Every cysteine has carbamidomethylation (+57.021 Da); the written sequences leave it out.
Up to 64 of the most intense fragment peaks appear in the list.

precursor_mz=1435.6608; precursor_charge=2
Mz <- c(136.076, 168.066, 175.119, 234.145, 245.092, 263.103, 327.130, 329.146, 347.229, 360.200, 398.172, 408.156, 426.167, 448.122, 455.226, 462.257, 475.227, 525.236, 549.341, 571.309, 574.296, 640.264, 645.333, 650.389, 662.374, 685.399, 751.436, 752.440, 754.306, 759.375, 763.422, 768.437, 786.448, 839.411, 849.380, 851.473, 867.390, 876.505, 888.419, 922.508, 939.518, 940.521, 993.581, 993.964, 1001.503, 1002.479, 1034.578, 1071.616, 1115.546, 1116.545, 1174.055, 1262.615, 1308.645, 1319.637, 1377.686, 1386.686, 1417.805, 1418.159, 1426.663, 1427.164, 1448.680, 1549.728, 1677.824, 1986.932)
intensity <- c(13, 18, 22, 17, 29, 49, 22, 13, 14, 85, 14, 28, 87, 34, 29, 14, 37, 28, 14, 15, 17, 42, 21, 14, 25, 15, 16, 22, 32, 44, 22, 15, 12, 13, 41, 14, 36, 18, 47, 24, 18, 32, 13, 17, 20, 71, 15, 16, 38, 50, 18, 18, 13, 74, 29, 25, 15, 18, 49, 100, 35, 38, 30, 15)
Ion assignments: 234.145 = y(2) | 245.092 = b(2)-NH3 | 347.229 = y(3) | 462.257 = y(4) | 662.374 = y(6) | 763.422 = y(7) | 876.505 = y(8) | 1426.663 = precursor-H2O^2 | 1427.164 = precursor-H2O^2+i
Proposed peptide: FNTTNVTNM[+15.9949]NGM[+15.9949]FASCTALTSLDLSK 0.60; else other 0.40
Neutral mass: 2869.307 Da

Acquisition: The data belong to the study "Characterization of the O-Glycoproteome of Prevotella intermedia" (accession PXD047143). This sample is of Prevotella intermedia ATCC 25611 = DSM 20706 origin. Sample conditions: strain: ATCC 25611. Digestion enzyme: trypsin. These spectra were measured on Orbitrap Fusion Lumos.